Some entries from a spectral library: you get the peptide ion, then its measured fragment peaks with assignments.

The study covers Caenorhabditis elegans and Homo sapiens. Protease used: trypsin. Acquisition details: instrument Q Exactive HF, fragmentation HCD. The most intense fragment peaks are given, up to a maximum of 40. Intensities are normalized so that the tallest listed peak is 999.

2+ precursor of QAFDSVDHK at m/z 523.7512
"74.0609","84"
"84.0450","226" <immonium Q-NH3>
"84.0815","631" <immonium K-NH3>
"86.0971","577"
"87.0559","85"
"88.0401","115" <immonium D>
"101.0715","239" <a1>
"102.0554","289"
"110.0717","692" <immonium H>
"112.0876","76"
"120.0812","503" <immonium F>
"129.0663","103"
"129.1025","999" <y1-H2O>
"130.0865","426" <y1-NH3>
"131.0820","83"
"136.0758","113"
"147.1129","726" <y1>
"154.0978","100"
"155.0810","142"
"159.0768","79"
"172.1088","121" <a2>
"173.0924","93"
"175.1190","247"
"182.0931","153" <b2-H2O>
"215.1391","77"
"226.1197","79"
"235.1087","91"
"258.1454","133"
"262.1413","180"
"263.1025","96"
"266.1609","98" <y2-H2O>
"284.1724","153" <y2>
"363.1883","96"
"442.2781","102"
"506.2284","88"
"555.3643","166"
"585.3019","112" <y5>
"683.4208","96"
"700.3245","79" <y6>
"745.3152","76" <b7-H2O>
Confidence in the match: high

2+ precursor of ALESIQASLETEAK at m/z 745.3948
"120.0810","294"
"129.1027","284" <y1-H2O>
"130.0866","189" <y1-NH3>
"133.0432","598"
"147.1130","301" <y1>
"157.1337","999" <a2>
"173.0923","179"
"175.1195","355"
"178.0649","234"
"185.1287","993" <b2>
"187.0721","182"
"198.0880","216"
"216.0983","243"
"218.1501","213" <y2>
"230.1135","268"
"242.1504","327"
"249.1233","217"
"289.0966","413"
"312.1551","213"
"383.1931","438" <b4-H2O>
"401.2030","217" <b4>
"448.2422","265" <y4>
"450.1779","386"
"613.2395","610"
"712.3104","395"
"777.4009","283" <y7>
"848.4397","408" <y8>
"859.3804","559"
"944.4513","282"
"945.4509","504"
"959.4648","340" <y9-NH3>
"960.4293","692"
"976.4975","394" <y9>
"1015.4862","233"
"1016.4882","439"
"1071.4556","169"
"1088.4845","412"
"1089.5472","197"
"1176.6099","184" <y11>
"1248.5221","246"
Confidence in the match: high

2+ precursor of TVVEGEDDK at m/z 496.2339
"70.0659","769"
"72.0815","196" <immonium V>
"74.0608","119" <a1>
"84.0449","80" <immonium E-H2O>
"84.0814","182" <immonium K-NH3>
"86.0971","277"
"101.0715","81"
"102.0555","105" <immonium E>
"110.0718","112"
"112.0874","56"
"120.0814","67"
"129.0661","47"
"129.1026","264" <y1-H2O>
"130.0864","134" <y1-NH3>
"136.0758","48"
"147.1130","240" <y1>
"155.0816","47"
"158.0927","68"
"159.0780","51"
"173.0931","58"
"173.1287","729" <a2>
"175.1198","182"
"185.1279","46"
"199.1079","673"
"201.1235","300" <b2>
"215.1390","54"
"227.1028","999"
"229.1174","64"
"262.1393","131" <y2>
"340.1877","137"
"377.1671","59" <y3>
"406.2082","56"
"493.2370","110"
"563.2301","134" <y5>
"580.2698","268"
"651.3059","446"
"692.2798","81" <y6>
"764.3914","406"
"791.3416","139" <y7>
"893.4343","171"
Confidence in the match: high

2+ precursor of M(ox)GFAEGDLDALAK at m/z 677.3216
"102.0555","76" <immonium E>
"110.0717","115"
"113.0716","69"
"120.0812","999" <immonium F>
"129.1026","260" <y1-H2O>
"130.0865","158" <y1-NH3>
"136.0759","171"
"141.0660","112" <b2-CH4SO>
"147.1130","329" <y1>
"159.1129","84"
"175.1196","95"
"177.0696","221" <a2>
"200.1399","66" <y2-H2O>
"201.0877","88" <internal-AE>
"201.1228","79" <y2-NH3>
"205.0645","692" <b2>
"207.1129","67"
"215.1387","65"
"218.1503","269" <y2>
"229.1185","63" <internal-DL>
"260.1037","171"
"260.1397","120"
"288.1345","292" <b3-CH4SO>
"300.1569","98" <internal-LDA>
"324.1369","139" <a3>
"331.2342","149" <y3>
"352.1326","702" <b3>
"373.2093","204" <y7^2>
"402.2719","230" <y4>
"468.7352","198"
"472.2036","67"
"512.1991","70"
"517.3000","80" <y5>
"583.2372","68"
"601.2491","80"
"630.3848","89" <y6>
"672.2843","69"
"802.4332","250" <y8>
"931.4741","165" <y9>
"1002.5114","279" <y10>
Confidence in the match: high

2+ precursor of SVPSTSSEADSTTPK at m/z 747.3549
"112.0511","265"
"129.1024","745" <y1-H2O>
"130.0863","322" <y1-NH3>
"143.0822","242"
"147.1132","779" <y1>
"157.0972","528"
"159.1130","851" <a2>
"167.0814","274"
"175.1193","999"
"181.0973","232"
"185.0924","844"
"187.1071","229" <b2>
"189.0879","244"
"204.1342","280"
"210.0592","278"
"230.1135","242"
"240.0984","229"
"244.1654","793" <y2>
"258.1086","326"
"262.1406","268"
"268.1286","524" <internal-PST-H2O>
"286.1406","227" <internal-PST>
"313.1878","241"
"345.2132","311" <y3>
"369.1398","294"
"375.2248","268"
"376.1623","343"
"533.2983","448" <y5>
"544.2499","219"
"560.2467","723"
"577.2728","264"
"636.2903","227"
"654.3055","601" <y13^2>
"719.3593","277" <y7>
"729.3654","781"
"935.4334","286" <y9>
"1022.4659","449" <y10>
"1123.5048","482" <y11>
"1210.5580","653" <y12>
"1307.5980","229" <y13>
Confidence in the match: high